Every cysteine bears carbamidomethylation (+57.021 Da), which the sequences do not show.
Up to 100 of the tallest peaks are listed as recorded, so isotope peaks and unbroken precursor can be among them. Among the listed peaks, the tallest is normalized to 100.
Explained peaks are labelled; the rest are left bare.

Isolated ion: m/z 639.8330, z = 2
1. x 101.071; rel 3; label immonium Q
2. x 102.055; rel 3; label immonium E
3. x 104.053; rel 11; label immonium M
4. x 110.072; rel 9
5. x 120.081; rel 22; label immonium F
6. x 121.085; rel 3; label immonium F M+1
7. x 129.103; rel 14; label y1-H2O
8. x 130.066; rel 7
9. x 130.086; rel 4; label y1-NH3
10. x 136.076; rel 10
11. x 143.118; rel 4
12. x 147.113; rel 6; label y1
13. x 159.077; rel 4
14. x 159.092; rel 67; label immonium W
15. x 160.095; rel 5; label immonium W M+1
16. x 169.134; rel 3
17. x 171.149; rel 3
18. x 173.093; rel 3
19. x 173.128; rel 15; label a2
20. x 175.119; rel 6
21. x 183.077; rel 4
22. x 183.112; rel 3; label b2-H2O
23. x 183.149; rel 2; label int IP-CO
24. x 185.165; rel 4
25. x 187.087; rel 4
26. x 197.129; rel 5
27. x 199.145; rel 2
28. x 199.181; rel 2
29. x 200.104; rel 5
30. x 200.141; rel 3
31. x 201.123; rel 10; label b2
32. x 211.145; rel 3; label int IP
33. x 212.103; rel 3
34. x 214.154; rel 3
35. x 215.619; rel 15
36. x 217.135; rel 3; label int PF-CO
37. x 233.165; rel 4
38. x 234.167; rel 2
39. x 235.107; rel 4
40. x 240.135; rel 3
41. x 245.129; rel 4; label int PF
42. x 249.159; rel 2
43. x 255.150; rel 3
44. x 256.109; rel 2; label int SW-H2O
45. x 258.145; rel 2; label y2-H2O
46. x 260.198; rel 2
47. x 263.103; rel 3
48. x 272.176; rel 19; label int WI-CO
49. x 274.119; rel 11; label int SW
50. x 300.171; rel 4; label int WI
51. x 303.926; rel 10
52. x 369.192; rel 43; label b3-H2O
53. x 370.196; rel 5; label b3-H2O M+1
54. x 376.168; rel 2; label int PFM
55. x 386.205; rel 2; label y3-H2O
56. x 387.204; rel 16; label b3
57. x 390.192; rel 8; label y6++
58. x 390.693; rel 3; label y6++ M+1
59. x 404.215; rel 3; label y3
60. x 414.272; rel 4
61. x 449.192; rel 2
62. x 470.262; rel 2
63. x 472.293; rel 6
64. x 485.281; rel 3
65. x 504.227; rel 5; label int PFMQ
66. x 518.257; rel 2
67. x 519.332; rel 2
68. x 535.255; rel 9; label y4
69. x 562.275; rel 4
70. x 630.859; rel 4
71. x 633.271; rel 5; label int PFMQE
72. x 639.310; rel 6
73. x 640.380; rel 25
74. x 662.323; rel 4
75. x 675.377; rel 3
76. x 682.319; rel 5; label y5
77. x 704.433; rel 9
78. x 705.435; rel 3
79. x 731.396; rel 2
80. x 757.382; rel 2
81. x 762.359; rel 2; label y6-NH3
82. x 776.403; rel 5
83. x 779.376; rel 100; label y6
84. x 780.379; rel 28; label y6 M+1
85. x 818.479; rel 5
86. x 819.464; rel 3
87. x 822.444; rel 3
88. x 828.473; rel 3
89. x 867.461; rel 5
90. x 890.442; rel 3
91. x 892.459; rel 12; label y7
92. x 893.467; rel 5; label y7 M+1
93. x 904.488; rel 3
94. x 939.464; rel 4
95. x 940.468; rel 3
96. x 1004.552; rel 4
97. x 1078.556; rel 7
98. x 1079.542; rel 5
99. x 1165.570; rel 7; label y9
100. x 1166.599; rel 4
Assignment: ISWIPFMQEK
Estimated confidence: confident
Modifications: none
Chemical formula: C61H91N13O15S
Share of listed intensity explained: 64%
Backbone bonds with an ion: 8 of 9
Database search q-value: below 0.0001
Source protein: Protein O-GlcNAcase (Oga, Q9EQQ9)
Location: 795-804
Organism: Mus musculus

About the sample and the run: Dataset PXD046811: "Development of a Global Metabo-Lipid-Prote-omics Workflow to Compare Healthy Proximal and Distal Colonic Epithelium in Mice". The sample was sourced from Mus musculus. Recorded for this sample: genotype: wild type; health: healthy. The proteins had been digested by trypsin. Run on Q Exactive HF-X, fragmented with HCD.